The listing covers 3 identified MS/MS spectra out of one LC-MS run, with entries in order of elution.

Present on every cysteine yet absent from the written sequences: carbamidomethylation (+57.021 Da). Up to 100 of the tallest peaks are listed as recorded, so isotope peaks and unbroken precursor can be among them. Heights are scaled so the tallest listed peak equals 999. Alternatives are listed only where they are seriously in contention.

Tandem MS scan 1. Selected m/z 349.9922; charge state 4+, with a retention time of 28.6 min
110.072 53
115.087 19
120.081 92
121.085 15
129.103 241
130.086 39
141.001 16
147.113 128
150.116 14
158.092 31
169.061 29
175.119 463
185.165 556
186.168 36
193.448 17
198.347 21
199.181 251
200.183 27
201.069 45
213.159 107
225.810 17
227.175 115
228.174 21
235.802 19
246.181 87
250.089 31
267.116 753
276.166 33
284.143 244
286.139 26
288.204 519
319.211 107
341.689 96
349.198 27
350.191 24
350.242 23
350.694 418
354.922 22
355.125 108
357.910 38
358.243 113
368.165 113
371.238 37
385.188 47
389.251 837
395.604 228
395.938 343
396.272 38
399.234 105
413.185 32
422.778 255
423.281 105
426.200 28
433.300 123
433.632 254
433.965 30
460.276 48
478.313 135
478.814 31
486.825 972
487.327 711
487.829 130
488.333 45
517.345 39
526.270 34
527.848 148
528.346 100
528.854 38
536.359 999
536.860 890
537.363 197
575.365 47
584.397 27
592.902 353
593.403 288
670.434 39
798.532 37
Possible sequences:
- VLLVKIRSGKKR (near certain)
Neutral mass: 1395.940 Da
Interpreted peaks: 158.09 -> y1-NH3; 175.12 -> y1; 185.17 -> a2; 186.17 -> a2 13C; 199.18 -> int LL-CO; 200.18 -> int LL-CO 13C; 213.16 -> b2; 227.18 -> int LL; 357.91 -> y9(3+); 395.60 -> y10(3+); 422.78 -> y7(2+); 423.28 -> y7(2+) 13C; 433.30 -> y11(3+); 478.31 -> y8-NH3(2+); 478.81 -> y8-NH3(2+) 13C; 486.83 -> y8(2+); 487.33 -> y8(2+) 13C; 487.83 -> y8(2+) 13C2; 488.33 -> y8(2+) 13C3; 527.85 -> y9-NH3(2+); 528.35 -> y9-NH3(2+) 13C; 536.36 -> y9(2+); 536.86 -> y9(2+) 13C; 537.36 -> y9(2+) 13C2; 575.37 -> y5; 592.90 -> y10(2+); 593.40 -> y10(2+) 13C

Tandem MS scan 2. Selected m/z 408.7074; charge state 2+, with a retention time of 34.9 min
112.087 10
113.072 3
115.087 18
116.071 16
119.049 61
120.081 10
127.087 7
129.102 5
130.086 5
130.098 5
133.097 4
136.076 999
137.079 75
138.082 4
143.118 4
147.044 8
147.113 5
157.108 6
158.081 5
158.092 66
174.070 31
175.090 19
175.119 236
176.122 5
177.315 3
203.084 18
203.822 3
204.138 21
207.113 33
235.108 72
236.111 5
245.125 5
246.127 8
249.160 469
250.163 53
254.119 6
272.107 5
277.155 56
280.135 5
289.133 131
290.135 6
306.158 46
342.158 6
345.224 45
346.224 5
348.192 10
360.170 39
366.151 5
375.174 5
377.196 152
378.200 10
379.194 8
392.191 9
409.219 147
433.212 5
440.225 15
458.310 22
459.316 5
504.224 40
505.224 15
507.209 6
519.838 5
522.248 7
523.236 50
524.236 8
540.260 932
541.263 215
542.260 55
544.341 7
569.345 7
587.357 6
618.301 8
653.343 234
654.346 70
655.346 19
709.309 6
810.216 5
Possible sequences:
- YLYAMR (near certain)
Neutral mass: 815.400 Da
Interpreted peaks: 112.09 -> immonium R-NH3; 136.08 -> immonium Y; 137.08 -> immonium Y 13C; 138.08 -> immonium Y 13C2; 157.11 -> y1-H2O; 158.09 -> y1-NH3; 175.09 -> int AM-CO; 175.12 -> y1; 176.12 -> y1 13C; 203.08 -> int AM; 207.11 -> int YA-CO; 235.11 -> int YA; 236.11 -> int YA 13C; 249.16 -> a2; 250.16 -> a2 13C; 277.16 -> b2; 289.13 -> y2-NH3; 290.14 -> y2-NH3 13C; 306.16 -> y2; 348.19 -> int LYA; 360.17 -> y3-NH3; 366.15 -> int YAM; 377.20 -> y3; 378.20 -> y3 13C; 522.25 -> y4-H2O; 523.24 -> y4-NH3; 524.24 -> y4-NH3 13C; 540.26 -> y4; 541.26 -> y4 13C; 653.34 -> y5; 654.35 -> y5 13C; 655.35 -> y5 13C2

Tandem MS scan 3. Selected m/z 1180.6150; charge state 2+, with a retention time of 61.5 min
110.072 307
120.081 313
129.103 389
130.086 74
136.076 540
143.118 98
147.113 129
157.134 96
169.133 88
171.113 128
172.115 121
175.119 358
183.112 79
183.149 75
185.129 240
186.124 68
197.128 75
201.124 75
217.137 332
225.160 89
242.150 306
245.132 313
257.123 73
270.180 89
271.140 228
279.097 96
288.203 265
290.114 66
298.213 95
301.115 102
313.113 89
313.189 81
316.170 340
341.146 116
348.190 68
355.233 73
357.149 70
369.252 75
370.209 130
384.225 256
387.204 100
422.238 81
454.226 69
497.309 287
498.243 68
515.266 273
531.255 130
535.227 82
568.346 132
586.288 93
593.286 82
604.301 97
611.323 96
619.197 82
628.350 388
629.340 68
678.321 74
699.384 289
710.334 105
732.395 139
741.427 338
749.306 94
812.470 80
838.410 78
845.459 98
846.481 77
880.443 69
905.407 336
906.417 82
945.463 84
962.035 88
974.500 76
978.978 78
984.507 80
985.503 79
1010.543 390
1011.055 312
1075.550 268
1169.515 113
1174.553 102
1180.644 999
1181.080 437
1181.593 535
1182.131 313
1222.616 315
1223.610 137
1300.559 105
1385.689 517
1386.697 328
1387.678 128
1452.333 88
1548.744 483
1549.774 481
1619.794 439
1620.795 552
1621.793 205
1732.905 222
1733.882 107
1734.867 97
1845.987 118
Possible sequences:
- MIAAQLLAYYFTELKDDQVK (near certain)
Neutral mass: 2359.215 Da
Interpreted peaks: 120.08 -> immonium F; 129.10 -> y1-H2O; 130.09 -> y1-NH3; 136.08 -> immonium Y; 147.11 -> y1; 217.14 -> a2; 245.13 -> b2; 271.14 -> int AAQ; 298.21 -> int LLA; 313.19 -> int AQL; 316.17 -> b3; 348.19 -> int LAY; 355.23 -> int QLL; 384.23 -> int IAAQ; 387.20 -> b4; 498.24 -> b5-NH3; 515.27 -> b5; 586.29 -> y5-H2O; 604.30 -> y5; 611.32 -> b6-NH3; 628.35 -> b6; 732.40 -> y6; 741.43 -> b7; 812.47 -> b8; 845.46 -> y7; 974.50 -> y8; 1075.55 -> y9; 1222.62 -> y10; 1223.61 -> y10 13C; 1385.69 -> y11; 1386.70 -> y11 13C; 1548.74 -> y12; 1619.79 -> y13; 1620.80 -> y13 13C; 1621.79 -> y13 13C2; 1732.91 -> y14; 1845.99 -> y15

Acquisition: In terms of species, the sample is from Homo sapiens. The enzyme used for digestion was trypsin. Precursors were fragmented using HCD.